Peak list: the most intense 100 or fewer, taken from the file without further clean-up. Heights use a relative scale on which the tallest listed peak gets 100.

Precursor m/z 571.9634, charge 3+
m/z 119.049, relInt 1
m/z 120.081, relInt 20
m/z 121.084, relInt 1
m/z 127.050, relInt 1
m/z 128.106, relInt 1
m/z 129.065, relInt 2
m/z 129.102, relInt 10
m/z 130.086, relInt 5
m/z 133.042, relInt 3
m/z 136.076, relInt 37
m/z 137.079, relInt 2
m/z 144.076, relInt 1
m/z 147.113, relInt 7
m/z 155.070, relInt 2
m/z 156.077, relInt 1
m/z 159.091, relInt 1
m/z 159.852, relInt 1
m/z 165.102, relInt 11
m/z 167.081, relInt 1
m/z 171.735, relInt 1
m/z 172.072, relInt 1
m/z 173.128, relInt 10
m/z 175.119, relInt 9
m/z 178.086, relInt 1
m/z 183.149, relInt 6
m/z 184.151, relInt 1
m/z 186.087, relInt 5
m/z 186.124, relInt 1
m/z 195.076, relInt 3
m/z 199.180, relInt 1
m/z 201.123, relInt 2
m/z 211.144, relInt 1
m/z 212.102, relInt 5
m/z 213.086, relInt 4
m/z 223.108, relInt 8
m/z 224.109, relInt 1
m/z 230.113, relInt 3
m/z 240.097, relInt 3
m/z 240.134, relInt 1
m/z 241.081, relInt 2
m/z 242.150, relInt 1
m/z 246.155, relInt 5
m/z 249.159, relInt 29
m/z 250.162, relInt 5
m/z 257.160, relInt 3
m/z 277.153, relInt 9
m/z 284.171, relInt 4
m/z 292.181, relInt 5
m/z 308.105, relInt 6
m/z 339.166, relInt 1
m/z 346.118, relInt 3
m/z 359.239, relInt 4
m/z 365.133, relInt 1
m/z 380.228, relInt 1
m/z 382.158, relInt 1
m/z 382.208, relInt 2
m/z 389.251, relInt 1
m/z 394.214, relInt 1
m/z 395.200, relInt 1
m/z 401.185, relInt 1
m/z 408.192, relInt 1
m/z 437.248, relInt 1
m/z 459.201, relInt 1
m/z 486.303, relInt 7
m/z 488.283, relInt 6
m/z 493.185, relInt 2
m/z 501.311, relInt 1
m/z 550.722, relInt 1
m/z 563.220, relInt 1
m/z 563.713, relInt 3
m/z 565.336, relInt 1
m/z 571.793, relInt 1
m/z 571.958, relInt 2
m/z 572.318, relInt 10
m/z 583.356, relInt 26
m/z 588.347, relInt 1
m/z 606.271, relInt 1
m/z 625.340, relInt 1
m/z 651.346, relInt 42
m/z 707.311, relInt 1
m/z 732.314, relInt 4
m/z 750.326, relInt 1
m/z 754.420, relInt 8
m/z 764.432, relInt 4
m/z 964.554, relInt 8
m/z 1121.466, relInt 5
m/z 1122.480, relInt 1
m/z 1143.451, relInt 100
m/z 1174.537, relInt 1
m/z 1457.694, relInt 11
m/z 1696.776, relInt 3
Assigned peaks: 147.113 y1, 389.251 y3, 486.303 y4, 583.356 y5, 292.181 y5++, 754.420 y7, 964.554 y9, 308.105 b2, 493.185 b4, 606.271 b5, 750.326 b7, 129.102 y1-H2O, 130.086 y1-NH3, 732.314 b7-H2O, 346.118 int. C(+57.02)GQ, 382.208 int. PLGN, 437.248 int. PPGK(+57.02), 459.201 int. C(+57.02)GQL, 120.081 imm. F, 133.042 imm. C(cam), 121.084 imm. F isotope
Best match: FC(+57.02)GQLGSPLGNPPGK(+57.02)K (0.75); none of these (0.25)
Precursor neutral mass: 1712.868 Da

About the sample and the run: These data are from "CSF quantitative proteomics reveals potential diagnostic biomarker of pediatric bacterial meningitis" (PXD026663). Sampled organism(s): Homo sapiens. Conditions of this sample: material: cerebrospinal fluid. Enzymatic digestion was performed using trypsin. Instrument for these spectra: Q Exactive. The software merged each recognised isotope cluster into one peak at charge 1.